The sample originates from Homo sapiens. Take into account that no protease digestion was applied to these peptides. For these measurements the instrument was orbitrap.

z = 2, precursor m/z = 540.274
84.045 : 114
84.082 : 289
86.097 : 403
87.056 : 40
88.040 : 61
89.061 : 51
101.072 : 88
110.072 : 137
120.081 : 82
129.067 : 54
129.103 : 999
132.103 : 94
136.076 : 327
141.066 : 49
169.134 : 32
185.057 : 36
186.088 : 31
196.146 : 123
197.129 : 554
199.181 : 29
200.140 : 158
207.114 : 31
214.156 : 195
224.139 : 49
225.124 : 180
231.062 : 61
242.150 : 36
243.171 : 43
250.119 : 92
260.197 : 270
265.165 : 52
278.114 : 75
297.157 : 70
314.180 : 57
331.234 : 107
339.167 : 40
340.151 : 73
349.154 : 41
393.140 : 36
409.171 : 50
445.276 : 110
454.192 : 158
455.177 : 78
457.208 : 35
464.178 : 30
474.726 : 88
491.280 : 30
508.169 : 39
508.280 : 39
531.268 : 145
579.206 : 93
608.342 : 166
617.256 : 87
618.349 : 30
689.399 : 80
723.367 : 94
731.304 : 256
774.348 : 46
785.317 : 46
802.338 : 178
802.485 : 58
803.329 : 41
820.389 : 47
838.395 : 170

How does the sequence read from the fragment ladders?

Given a precursor m/z of 540.274 and a charge of 2+, the neutral mass equals 1078.533 Da.

Starting from water plus a proton (19.018), the y series reads from the C-terminus:
y1 132.103: +113.085 = L/I
y2 260.197: +128.094 = K
y3 331.234: +71.037 = A
y4 445.276: +114.042 = N
y5 608.342: +163.066 = Y
y6 723.367: +115.025 = D
y7 838.395: +115.028 = D
From the last y ion to the whole peptide (MH+): 241.15 = a mass that would fit L/I + Q

Combined: <gap 241.15>DDYNAKL. These steps give only the mass of each gap. Leu and Ile weigh the same, so both are written L.

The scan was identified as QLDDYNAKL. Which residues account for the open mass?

Gap 241.15 -> QL (241.143)
Its calculated mass is 1078.529 Da, and the precursor gives 1078.533.

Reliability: very high
Fragment assignments: Imm-L/I 86.10, Imm-Y 136.08, Imm-K-NH3 84.08, y2 260.20, b6-H2O 731.30, a2 214.16, b2-NH3 225.12, b7-H2O 802.34, y7 838.40, y5 608.34, AK internal 200.14, b4-H2O 454.19, p-H2O++ 531.27, Imm-Q-NH3 84.05, y4 445.28, y3 331.23, y1 132.10, y6 723.37, YN-CO internal 250.12, b8++ 474.73, a1 101.07, b5-H2O 617.26, b4-NH3 455.18, YN internal 278.11, b3-NH3 340.15, DD internal 231.06, Imm-D 88.04, b2-H2O 224.14, y7-H2O 820.39, y2-NH3 243.17, b7-NH3 803.33, YNA internal 349.15, Imm-N 87.06, b3-H2O 339.17, DDYN internal 508.17, DYN internal 393.14, b2 242.15, NA internal 186.09, DYNA internal 464.18